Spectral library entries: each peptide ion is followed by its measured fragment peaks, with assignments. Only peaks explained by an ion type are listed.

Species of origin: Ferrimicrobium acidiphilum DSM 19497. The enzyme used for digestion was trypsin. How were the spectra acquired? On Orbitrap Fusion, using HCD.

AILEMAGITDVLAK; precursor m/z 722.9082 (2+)
147.112 0.05 y1+
157.133 0.25 a2+
171.113 0.14 internal-GI
185.128 0.37 b2+
215.140 0.08 internal-IT
298.212 0.19 b3+
331.233 0.06 y3+
374.174 0.08 internal-LEM
399.262 0.07 a4+
427.255 0.23 b4+
445.213 0.11 internal-LEMA
545.331 0.10 y5+
558.294 0.09 b5+
629.338 0.09 b6+
646.381 0.31 y6+
759.468 0.16 y7+
816.487 1.00 y8+
887.523 0.91 y9+
1018.563 0.82 y10+
1147.606 0.53 y11+
1260.682 0.37 y12+
Posterior probability: 99%

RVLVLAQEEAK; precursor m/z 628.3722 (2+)
129.101 0.23 y1-H2O+
130.085 0.12 y1-NH3+
147.112 0.25 y1+
200.102 0.03 internal-AQ
200.138 0.08 y2-H2O+
218.149 0.50 y2+
258.107 0.04 internal-QE
259.091 0.06 internal-EE
326.729 0.10 b6++
329.181 0.14 y3-H2O+
347.192 0.13 y3+
369.261 0.04 b3+
390.758 0.09 b7++
455.280 0.14 b8++
468.329 0.16 b4+
476.235 0.10 y4+
519.801 0.06 b9++
581.413 0.30 b5+
604.295 0.04 y5+
619.369 0.16 p-H2O++
619.861 0.42 p-NH3++
624.452 0.03 a6+
652.451 0.31 b6+
675.329 0.10 y6+
752.510 0.05 a7+
780.510 0.44 b7+
788.418 0.08 y7+
881.555 0.07 a8+
887.489 0.04 y8+
892.529 0.06 b8-NH3+
909.552 0.50 b8+
1010.600 0.23 a9+
1021.577 0.04 b9-NH3+
1038.597 1.00 b9+
1081.635 0.16 y10-H2O+
1109.632 0.53 b10+
Posterior probability: 99%

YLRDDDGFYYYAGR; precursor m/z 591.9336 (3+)
175.119 0.08 y1+
303.178 0.31 y3+
315.156 0.06 y5++
396.688 0.08 y6++
466.242 0.88 y4+
629.307 1.00 y5+
778.342 0.21 b6+
792.372 0.51 y6+
835.360 0.39 b7+
954.430 0.19 a8+
982.430 0.89 b8+
1117.496 0.12 a9+
1145.495 0.42 b9+
Posterior probability: 99%

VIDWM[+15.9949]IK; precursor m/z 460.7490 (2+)
185.165 0.92 a2+
213.161 0.12 b2+
260.196 0.10 y2+
407.235 0.08 y3+
449.152 0.22 internal-DWM[+15.9949]
562.238 0.10 internal-IDWM[+15.9949]
593.315 0.26 y4+
644.342 0.47 y5-CH4SO+
708.341 1.00 y5+
757.432 0.13 y6-CH4SO+
821.427 0.31 y6+
Posterior probability: 99%